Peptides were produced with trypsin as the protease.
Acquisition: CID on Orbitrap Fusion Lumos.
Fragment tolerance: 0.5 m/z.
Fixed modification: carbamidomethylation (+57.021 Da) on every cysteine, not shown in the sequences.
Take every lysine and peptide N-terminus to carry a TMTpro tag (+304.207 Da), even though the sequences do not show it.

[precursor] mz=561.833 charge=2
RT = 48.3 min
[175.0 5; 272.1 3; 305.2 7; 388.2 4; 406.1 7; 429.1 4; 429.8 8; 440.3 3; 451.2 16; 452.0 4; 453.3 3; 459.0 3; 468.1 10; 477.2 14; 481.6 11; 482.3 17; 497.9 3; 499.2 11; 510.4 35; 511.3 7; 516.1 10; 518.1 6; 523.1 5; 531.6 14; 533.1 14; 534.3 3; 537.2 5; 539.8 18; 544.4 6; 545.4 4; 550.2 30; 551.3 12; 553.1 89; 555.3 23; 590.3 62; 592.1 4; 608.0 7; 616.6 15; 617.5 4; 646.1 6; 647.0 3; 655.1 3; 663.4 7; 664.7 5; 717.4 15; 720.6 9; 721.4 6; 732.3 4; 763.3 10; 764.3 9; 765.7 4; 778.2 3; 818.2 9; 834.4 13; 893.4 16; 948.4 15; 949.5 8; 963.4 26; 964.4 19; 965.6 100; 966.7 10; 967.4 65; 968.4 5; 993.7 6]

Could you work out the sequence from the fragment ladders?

The precursor has m/z 561.833 and charge 2+, which gives a neutral mass of 1121.651 Da.

y series, C-terminal residue first, counted from water plus a proton (19.018):
y1 175.0: +156.0 = R
y? 533.1: +358.1 = a gap, not read here
y? 717.4: +184.3 = a gap that fits A + L/I, or P + S (order open)
Interval from the last y ion to the full peptide (MH+): 405.3 = T with the terminal +304.21

b series, N-terminal residue first, counted from a proton (1.007):
b1 406.1: +405.1 = T with the terminal +304.21
b2 477.2: +71.1 = A
b3 590.3: +113.1 = L/I
b5 834.4: +244.1 = a gap that fits D + E, or F + P, or L/I + M, or M(+15.99) + P (order open)
b6 948.4: +114.0 = N
The whole peptide (MH+ - H2O) lies 156.2 above the last b ion, matching R

These steps get as far as TAL(244.1 Da)NR, leaving the gaps open. Mass does not tell L from I, so L stands for either.

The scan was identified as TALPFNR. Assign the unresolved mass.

PF accounts for the 244.1 gap (calc. 244.121).
The whole peptide comes to 1121.652 Da, against 1121.651 measured.

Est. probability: 95%
Peak identities:
- y1, 175.0
- y4, 533.1
- y6, 717.4
- b1, 406.1
- b2, 477.2
- b3, 590.3
- b5, 834.4
- b6, 948.4
- y2-NH3, 272.1
- parent-H2O^2+, 553.1
- y4 iso1, 534.3
- b6 iso1, 949.5